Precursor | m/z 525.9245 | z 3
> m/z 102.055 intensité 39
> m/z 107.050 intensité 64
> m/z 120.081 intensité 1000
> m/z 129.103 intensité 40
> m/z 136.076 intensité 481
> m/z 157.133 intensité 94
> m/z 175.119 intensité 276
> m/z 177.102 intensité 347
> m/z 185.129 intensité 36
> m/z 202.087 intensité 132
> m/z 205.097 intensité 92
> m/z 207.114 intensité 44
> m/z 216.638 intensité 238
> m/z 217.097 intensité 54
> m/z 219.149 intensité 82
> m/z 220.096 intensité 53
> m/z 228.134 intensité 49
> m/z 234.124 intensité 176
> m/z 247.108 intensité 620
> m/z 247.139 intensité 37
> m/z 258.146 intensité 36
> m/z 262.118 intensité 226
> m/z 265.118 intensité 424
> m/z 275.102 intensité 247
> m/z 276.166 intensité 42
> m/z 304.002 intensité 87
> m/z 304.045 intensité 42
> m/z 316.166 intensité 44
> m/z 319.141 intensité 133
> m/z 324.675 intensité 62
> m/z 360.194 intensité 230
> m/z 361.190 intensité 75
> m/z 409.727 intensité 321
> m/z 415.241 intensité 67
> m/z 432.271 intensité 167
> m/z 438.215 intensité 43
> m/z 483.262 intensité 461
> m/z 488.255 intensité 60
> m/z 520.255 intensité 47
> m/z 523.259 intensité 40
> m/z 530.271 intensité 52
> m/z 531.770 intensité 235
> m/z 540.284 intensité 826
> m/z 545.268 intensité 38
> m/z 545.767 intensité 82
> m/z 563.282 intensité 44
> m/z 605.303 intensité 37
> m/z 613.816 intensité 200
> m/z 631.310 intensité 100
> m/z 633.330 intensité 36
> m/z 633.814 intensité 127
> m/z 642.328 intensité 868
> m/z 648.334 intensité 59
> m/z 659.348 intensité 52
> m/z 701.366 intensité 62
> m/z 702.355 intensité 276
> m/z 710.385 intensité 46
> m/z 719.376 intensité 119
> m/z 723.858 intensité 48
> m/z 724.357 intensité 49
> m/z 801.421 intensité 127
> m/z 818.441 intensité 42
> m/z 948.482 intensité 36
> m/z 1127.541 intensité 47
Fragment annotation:
y1 +R 175.119
y3 +TR 432.271
y3 2+ 216.638
y5 2+ +TD 324.675
y6 +A 719.376
y6 2+ 360.194
y7 +V 818.441
y7 2+ 409.727
y8 2+ +F 483.262
y9 2+ +N 540.284
y10 2+ +F 613.816
y11 2+ +G 642.328
y12 2+ +Y 723.858
y3-NH3 415.241
y4-NH3 530.271
y5-NH3 631.310
y5-NH3 2+ 316.166
y6-H2O 701.366
y6-NH3 702.355
y7-NH3 801.421
y8-NH3 948.482
y9-NH3 2+ 531.770
y10-NH3 2+ 605.303
y11-H2O 2+ 633.330
y11-NH3 2+ 633.814
b2-H2O 275.102
a1 102.055
a2 265.118
int(GF-CO) 177.102
int(GF) 205.097
int(FN-CO) 234.124
int(FN) 262.118
int(GFN) 319.141
int(NFV) 361.190
F immonium 120.081
Y immonium 136.076
y12 2+ 13C 724.357
Proposed sequence: EYGFNFVATDTRR, probability 0.99
PTMs: none
Chemical formula: C70H102N20O22
Calculated monoisotopic mass: 1574.7478 Da
Precursor mass error: +2.5 ppm
Matched intensity: 80%
Cleavages seen: 10 of 12
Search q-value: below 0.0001
Protein match: Beta sliding clamp (dnaN, A0AAI8QI88)
Location: 162-174
Species: Helicobacter cinaedi
Neutral mass: 1574.752 Da
Stretches of unproven order: T9-D10, T11-R12

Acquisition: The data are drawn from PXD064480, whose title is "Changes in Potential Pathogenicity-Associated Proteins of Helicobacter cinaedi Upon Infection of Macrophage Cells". The sample comes from Helicobacter cinaedi CCUG 18818 = ATCC BAA-847. Sample conditions: strain: ATCC BAA-847. Peptides were generated by digestion with trypsin. Acquired on Q Exactive HF.